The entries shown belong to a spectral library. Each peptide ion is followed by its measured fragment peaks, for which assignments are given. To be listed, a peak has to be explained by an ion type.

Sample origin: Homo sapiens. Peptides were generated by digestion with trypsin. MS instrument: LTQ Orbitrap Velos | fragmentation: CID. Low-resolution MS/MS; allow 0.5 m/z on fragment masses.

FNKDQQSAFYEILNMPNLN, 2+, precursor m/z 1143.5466
[457.33,865] y4
[588.23,508] y5
[815.46,302] y7
[919.51,622] b8
[1004.27,263] y17-H2O++
[1057.61,386] y9
[1066.57,490] b9
[1070.21,564] y18++
[1134.89,569] p-H2O++
[1220.61,364] y10
[1229.70,675] b10
[1230.70,285] b10 iso1
[1367.77,264] y11
[1471.62,472] b12
[1472.68,442] b12 iso1
[1584.74,365] b13
[1698.98,461] b14
[1812.88,281] b15-NH3
[1829.93,739] b15
[1830.88,1000] b15 iso1
Conf.: high

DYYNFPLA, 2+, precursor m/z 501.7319
[279.22,36] b2
[300.32,811] y3
[447.32,150] y4
[493.03,850] p-H2O++
[556.36,136] b4
[557.34,49] b4 iso1
[675.36,62] a5
[686.42,35] b5-NH3
[703.39,1000] b5
[704.34,326] b5 iso1
[724.54,57] y6
[800.56,106] b6
[913.68,103] b7
[914.50,65] b7 iso1
Conf.: fairly high